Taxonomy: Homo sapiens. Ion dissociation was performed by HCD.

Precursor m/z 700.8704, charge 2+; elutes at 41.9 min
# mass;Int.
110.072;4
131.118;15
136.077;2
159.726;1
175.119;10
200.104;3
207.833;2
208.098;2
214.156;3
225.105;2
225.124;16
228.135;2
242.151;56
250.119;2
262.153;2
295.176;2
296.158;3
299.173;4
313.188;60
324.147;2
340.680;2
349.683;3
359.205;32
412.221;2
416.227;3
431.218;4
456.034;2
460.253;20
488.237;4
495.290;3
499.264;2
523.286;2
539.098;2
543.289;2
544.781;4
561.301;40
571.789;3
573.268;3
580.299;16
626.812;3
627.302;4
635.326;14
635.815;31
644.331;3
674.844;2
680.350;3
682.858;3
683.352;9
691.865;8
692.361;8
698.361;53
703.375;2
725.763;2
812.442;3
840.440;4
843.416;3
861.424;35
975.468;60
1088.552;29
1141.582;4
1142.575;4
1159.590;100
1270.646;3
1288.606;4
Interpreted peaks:
y10: 1159.59
b3: 313.19
y8: 975.47
b2: 242.15
y6: 698.36
y5: 561.30
y7: 861.42
y3: 359.21
y11-NH3++: 635.82
y9: 1088.55
y4: 460.25
y10++: 580.30
b2-NH3: 225.12
y11-H2O++: 635.33
y1: 175.12
prec-NH3++: 692.36
prec-H2O++: 691.87
ALN internal: 299.17
y8++: 488.24
y9++: 544.78
b7: 840.44
y10-H2O: 1141.58
immonium H: 110.07
y7++: 431.22
y6++: 349.68
y10-NH3++: 571.79
a2: 214.16
y11++: 644.33
y6-H2O: 680.35
QA internal: 200.10
y7-H2O: 843.42
a7: 812.44
b3-NH3: 296.16
b5-NH3: 523.29
b6: 703.38
y6-H2O++: 340.68
y2: 262.15
y5-H2O: 543.29
LN internal: 228.14
b3-H2O: 295.18
immonium Y: 136.08
Rank 1: IQALNYHTTPSR (prob. 99%)
Modifications: none | Calculated monoisotopic mass: 1399.7208 Da | Matched intensity: 90% | Protein match: Kelch-like protein 34 (KLHL34, Q8N239) | Location: 253-264 | Protein's organism: Homo sapiens | Measured neutral mass: 1399.726 Da | Stretches of unproven order: none